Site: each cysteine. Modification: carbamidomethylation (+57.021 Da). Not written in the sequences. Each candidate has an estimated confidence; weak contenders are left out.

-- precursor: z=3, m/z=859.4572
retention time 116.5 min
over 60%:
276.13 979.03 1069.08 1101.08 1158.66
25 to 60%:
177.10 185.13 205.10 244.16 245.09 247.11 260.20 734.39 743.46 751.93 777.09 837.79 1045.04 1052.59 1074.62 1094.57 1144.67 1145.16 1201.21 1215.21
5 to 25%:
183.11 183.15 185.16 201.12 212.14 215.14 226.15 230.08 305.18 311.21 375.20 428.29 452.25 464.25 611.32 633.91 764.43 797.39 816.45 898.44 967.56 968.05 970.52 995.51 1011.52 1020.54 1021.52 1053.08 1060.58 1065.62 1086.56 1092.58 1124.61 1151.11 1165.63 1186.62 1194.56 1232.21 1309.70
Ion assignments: 244.16 is y2, 464.25 is y4, 611.32 is y5, 797.39 is y6, 898.44 is y7, 1011.52 is y8, 995.51 is y17^2, 1045.04 is y18^2, 1094.57 is y19^2, 1151.11 is y20^2, 1186.62 is y21^2, 205.10 is b2, 276.13 is b3, 743.46 is b7, 226.15 is y2-H2O, 177.10 is a2
Peptide: GFAIVVRPGPQINSELTWFGYPK
Certainty: 99%
PTMs: none; Molecular formula: C123H182N30O31; Bonds covered: 12 of 22; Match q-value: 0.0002; Precursor neutral mass: 2575.350 Da

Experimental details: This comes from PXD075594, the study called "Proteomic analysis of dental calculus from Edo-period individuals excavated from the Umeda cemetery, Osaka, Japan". Proteolysis: trypsin. The instrument was Q Exactive Plus, and the fragmentation method was HCD.